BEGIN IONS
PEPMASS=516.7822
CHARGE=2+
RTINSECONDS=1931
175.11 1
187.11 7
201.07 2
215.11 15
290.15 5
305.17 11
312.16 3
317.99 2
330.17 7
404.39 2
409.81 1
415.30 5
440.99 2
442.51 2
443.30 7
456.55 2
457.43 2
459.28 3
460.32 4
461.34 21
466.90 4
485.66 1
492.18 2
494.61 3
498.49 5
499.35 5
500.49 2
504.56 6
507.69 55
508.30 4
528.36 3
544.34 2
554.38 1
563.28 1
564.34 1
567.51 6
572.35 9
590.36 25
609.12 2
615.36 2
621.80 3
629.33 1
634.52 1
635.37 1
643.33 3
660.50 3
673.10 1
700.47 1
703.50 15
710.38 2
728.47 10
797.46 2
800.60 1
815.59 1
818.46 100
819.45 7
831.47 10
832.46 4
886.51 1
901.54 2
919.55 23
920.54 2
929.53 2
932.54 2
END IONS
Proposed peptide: ITDLEGVSAK (prob. 0.99)
Modifications: none; Cleavages seen: 6 of 9; Protein match: ABC-type Na+ efflux pump, permease component (SAMN02745229_03654, A0A1M6E468); Protein positions: 87-96; Organism: Butyrivibrio fibrisolvens; Neutral mass: 1031.550 Da; Stretches of unproven order: G6-V7, S8-K10
Interpreted peaks: y8 (818.46); prec-H2O++ (507.69); y6 (590.36); y9 (919.55); y5 (461.34); y7 (703.50); b2 (215.11); y3 (305.17); b7 (728.47); b5 (572.35); a2 (187.11); b3 (330.17); y8 13C (819.45); a4 (415.30); y9++ (460.32); b3-H2O (312.16); y2-NH3 (201.07); y9-H2O (901.54); y9 13C (920.54)

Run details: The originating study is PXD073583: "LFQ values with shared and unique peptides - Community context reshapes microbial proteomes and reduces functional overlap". Proteins were digested with trypsin. The method of fragmentation was CID. The fragment scans are low resolution (about ±0.5 m/z).